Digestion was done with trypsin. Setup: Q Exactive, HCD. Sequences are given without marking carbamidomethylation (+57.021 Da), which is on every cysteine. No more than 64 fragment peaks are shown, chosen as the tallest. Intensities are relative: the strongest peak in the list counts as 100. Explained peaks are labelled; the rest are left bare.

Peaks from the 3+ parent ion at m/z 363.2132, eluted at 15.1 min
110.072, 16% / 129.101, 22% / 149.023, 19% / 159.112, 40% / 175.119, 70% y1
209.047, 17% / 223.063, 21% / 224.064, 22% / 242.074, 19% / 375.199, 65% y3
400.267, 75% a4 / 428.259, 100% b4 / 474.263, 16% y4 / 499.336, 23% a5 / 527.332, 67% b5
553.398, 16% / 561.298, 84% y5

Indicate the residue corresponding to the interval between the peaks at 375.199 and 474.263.
The interval measures 99.064 and matches valine (V), residue mass 99.068.

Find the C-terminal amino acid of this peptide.
Residue: arginine (R).

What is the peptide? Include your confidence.
RISAVSVAER
Confidence in the match: almost certain

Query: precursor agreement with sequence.
We calculate m/z 363.2121, so the error is +3.0 ppm.

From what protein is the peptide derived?
ATP-dependent RNA helicase A (DHX9, Q08211), residues 447 to 456.